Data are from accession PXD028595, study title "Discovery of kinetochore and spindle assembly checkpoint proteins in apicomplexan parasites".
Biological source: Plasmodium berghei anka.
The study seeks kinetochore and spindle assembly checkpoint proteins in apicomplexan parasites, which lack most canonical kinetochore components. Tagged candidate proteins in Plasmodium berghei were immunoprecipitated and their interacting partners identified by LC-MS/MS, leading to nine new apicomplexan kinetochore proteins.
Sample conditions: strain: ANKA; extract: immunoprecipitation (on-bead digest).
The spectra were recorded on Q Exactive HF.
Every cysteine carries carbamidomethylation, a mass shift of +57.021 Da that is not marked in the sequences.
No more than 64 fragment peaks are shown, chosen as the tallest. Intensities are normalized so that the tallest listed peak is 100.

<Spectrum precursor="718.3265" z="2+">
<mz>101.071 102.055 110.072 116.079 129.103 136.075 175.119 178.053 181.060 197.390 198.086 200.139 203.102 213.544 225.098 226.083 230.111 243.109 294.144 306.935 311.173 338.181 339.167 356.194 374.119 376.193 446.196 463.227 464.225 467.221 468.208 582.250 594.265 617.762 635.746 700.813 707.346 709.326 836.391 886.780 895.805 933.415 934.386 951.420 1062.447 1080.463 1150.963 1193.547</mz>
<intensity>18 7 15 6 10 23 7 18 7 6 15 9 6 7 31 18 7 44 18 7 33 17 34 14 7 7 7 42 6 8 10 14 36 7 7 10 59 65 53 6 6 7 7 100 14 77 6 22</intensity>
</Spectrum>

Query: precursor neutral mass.
It is 1434.638 Da, since (m/z − 1.00728) × 2 gives that value.

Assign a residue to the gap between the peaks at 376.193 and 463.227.
Between the peaks lies a gap of 87.034, matching serine (S), for which the residue mass is 87.032.

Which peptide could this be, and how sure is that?
#1 QNIEN(deam)EIMSSNR - high, 99%

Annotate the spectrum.
y1: 175.119
y3: 376.193
y4: 463.227
y5: 594.265
y6: 707.346
y7: 836.391
y8: 951.420
y9: 1080.463
y10: 1193.547
b2: 243.109
b3: 356.194
y4-NH3: 446.196
y8-H2O: 933.415
y8-NH3: 934.386
y9-H2O: 1062.447
b2-H2O: 225.098
b2-NH3: 226.083
b3-H2O: 338.181
b3-NH3: 339.167
b4-H2O: 467.221
b4-NH3: 468.208
b5-H2O: 582.250
a1: 101.071
p-H2O(2+): 709.326
EN(deam)E internal: 374.119
Imm-E: 102.055
y4 13C: 464.225

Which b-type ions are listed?
b2 and b3.

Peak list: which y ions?
y1, y3, y4, y5, y6, y7, y8, y9 and y10.